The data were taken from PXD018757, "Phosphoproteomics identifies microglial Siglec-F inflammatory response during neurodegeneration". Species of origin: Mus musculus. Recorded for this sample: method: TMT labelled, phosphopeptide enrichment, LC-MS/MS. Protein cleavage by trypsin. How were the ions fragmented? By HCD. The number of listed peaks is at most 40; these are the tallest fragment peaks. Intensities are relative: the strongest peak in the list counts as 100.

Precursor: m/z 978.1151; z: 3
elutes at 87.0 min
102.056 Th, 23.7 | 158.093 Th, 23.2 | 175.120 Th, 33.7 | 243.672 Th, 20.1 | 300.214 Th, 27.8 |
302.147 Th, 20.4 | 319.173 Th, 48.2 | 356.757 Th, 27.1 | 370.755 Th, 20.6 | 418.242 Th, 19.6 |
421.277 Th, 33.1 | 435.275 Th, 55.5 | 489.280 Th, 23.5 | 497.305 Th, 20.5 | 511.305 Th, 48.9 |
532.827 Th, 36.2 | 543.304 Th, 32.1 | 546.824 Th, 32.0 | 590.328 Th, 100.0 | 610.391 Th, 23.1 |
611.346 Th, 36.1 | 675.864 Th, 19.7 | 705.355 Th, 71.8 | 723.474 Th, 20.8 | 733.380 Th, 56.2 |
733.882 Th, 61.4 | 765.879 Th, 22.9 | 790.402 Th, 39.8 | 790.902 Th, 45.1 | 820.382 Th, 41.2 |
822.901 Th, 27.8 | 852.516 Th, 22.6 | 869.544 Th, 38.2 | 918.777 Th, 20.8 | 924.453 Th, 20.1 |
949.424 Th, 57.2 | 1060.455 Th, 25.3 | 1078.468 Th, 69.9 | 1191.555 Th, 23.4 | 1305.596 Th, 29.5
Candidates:
1. (+229.16)-RQILEM(+15.99)S(+79.97)AEEDNLEEDDTAVSGR (99%)
Molecular formula: C112[13C]4H192N32[15N]O51PS
Calculated mass: 2931.3008 Da
Precursor error: +7.7 ppm
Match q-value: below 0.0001
Source protein: Protein bassoon (Bsn, O88737)
Protein's organism: Mus musculus
Ion assignments: imm(E) at 102.056 | y1-NH3 at 158.093 | y1 at 175.120 | y3-NH3 at 302.147 | y3 at 319.173 | b4++ at 370.755 | y4 at 418.242 | b5++ at 435.275 | y5 at 489.280 | b2-NH3 at 497.305 | b7-H3PO4++ at 543.304 | y6 at 590.328 | b3-NH3 at 610.391 | y7 at 705.355 | b4-NH3 at 723.474 | y8 at 820.382 | b5-NH3 at 852.516 | b5 at 869.544 | y9 at 949.424 | y10-H2O at 1060.455 | y10 at 1078.468 | y11 at 1191.555 | y12 at 1305.596